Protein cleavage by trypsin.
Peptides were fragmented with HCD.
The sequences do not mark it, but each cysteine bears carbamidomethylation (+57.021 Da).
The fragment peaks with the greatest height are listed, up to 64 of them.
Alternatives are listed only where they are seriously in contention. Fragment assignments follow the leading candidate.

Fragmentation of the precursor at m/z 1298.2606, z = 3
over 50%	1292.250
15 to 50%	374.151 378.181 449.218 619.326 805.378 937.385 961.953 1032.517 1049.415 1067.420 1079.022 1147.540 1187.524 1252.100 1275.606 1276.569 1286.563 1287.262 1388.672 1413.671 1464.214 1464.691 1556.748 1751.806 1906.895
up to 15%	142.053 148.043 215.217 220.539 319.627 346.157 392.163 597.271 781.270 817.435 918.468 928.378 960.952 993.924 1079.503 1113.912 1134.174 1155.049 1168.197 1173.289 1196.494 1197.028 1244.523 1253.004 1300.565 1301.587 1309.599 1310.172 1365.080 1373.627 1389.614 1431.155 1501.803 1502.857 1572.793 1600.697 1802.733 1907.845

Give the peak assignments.
374.15 -> b2-H2O | 378.18 -> y3 | 392.16 -> b2 | 449.22 -> y4 | 619.33 -> y6 | 781.27 -> b5 | 805.38 -> y8 | 918.47 -> y9 | 928.38 -> b16-H2O²⁺ | 937.39 -> b16²⁺ | 993.92 -> b17²⁺ | 1032.52 -> y10 | 1049.42 -> b8-H2O | 1067.42 -> b8 | 1079.02 -> y20²⁺ | 1147.54 -> y11 | 1196.49 -> b21²⁺ | 1244.52 -> b22-NH3²⁺ | 1275.61 -> y12 | 1292.25 -> prec-H2O³⁺ | 1300.57 -> b23-H2O²⁺ | 1309.60 -> b23²⁺ | 1365.08 -> b24-NH3²⁺ | 1373.63 -> b24²⁺ | 1388.67 -> y13 | 1413.67 -> y27²⁺ | 1464.21 -> y28²⁺ | 1556.75 -> y30²⁺ | 1572.79 -> y15 | 1906.90 -> y18

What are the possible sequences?
(ac)-YWCNDGKTPGAVNACHLSCSALLQDNIADAVACAK
Reliability: 99%

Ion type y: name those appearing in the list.
y3, y4, y6, y8, y9, y10, y11, y12, y13, y15, y18, y20, y27, y28 and y30.

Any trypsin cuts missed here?
1; cleavage was missed after K7.

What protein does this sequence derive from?
Lysozyme C (LYZ, P61626), residues 81 to 115.